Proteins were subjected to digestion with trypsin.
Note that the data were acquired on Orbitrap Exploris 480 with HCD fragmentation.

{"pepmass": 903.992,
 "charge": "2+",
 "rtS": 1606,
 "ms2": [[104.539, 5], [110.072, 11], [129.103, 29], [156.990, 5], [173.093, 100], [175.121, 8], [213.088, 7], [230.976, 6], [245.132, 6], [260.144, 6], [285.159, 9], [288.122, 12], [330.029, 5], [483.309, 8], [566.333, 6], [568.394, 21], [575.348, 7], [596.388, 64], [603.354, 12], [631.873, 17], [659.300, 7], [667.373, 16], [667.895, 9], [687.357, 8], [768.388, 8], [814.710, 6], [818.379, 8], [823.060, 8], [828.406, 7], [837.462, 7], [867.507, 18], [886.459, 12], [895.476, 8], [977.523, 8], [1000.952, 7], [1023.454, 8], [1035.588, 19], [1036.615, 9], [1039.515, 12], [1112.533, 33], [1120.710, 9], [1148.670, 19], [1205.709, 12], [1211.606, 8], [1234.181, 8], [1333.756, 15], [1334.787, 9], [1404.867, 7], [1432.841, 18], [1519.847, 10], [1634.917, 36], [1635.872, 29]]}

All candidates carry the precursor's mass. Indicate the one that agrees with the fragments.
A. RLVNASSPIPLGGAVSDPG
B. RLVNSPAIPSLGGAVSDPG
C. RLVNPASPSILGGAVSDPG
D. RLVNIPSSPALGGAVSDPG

RLVNIPSSPALGGAVSDPG, labeled D.

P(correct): 99%
Peak annotations: y(2) 173.09; int(DP) 213.09; int(GGAV) 285.16; y(3) 288.12; b(4) 483.31; b(11)-NH3(2+) 566.33; a(5) 568.39; b(5) 596.39; b(12)(2+) 603.35; b(13)(2+) 631.87; y(8) 659.30; b(14)(2+) 667.37; b(8) 867.51; prec-NH3(2+) 895.48; b(10) 1035.59; b(11) 1148.67; b(12) 1205.71; y(14) 1211.61; b(14) 1333.76; b(15) 1432.84; b(16) 1519.85; b(17) 1634.92